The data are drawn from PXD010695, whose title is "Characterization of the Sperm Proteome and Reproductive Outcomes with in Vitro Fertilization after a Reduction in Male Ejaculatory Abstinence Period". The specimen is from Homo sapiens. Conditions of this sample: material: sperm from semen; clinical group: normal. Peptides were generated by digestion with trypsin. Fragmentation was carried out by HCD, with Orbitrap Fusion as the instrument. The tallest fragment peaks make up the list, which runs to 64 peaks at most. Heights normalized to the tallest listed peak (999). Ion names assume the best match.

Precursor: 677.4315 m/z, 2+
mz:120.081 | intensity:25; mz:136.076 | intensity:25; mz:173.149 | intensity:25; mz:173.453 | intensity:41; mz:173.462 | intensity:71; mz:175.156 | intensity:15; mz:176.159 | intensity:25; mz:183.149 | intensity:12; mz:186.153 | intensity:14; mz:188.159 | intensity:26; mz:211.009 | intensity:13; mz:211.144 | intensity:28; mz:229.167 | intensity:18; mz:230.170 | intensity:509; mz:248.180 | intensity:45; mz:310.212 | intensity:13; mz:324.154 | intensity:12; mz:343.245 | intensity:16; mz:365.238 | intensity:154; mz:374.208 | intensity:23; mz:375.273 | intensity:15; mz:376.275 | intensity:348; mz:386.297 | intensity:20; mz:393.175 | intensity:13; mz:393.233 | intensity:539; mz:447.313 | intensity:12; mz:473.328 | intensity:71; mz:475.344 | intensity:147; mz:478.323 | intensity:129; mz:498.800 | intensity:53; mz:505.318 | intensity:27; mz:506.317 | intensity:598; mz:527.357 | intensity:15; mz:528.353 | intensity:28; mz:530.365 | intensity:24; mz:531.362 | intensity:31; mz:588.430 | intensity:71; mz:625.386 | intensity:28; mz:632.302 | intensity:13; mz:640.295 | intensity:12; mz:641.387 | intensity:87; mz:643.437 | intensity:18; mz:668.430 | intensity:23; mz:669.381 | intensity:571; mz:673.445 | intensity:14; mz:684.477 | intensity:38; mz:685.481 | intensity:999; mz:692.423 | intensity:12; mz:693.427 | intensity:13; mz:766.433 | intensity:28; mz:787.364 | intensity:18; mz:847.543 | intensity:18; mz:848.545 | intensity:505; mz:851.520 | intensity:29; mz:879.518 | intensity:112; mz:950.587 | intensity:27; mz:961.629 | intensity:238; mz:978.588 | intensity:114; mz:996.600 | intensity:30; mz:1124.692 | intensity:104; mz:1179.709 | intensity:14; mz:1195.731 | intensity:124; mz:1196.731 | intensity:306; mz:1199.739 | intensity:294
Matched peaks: 376.28 y1 +K[+229.1629], 475.34 y2 +V, 588.43 y3 +L, 685.48 y4 +P, 343.25 y4(2+), 848.55 y5 +Y, 961.63 y6 +I, 393.23 b1 +[+229.1629]-Y, 506.32 b2 +I, 669.38 b3 +Y, 766.43 b4 +P, 879.52 b5 +L, 978.59 b6 +V, 365.24 a1, 478.32 a2, 641.39 a3, 851.52 a5, 950.59 a6, 668.43 precursor-H2O(2+), 183.15 int PL-CO, 211.14 int PL, 310.21 int PLV, 374.21 int IYP, 136.08 immonium Y, 230.17 intact tag
Leading candidate: [+229.1629]-YIYPLVK[+229.1629] (confidence 0.99)
Formula: C62[13C]8H110N10[15N]2O14
Error: +0.8 ppm
Protein match: Cilia- and flagella- associated protein 210 (CFAP210, Q0VFZ6)
Protein's organism: Homo sapiens
Neutral mass: 1352.848 Da
Stretches of unproven order: none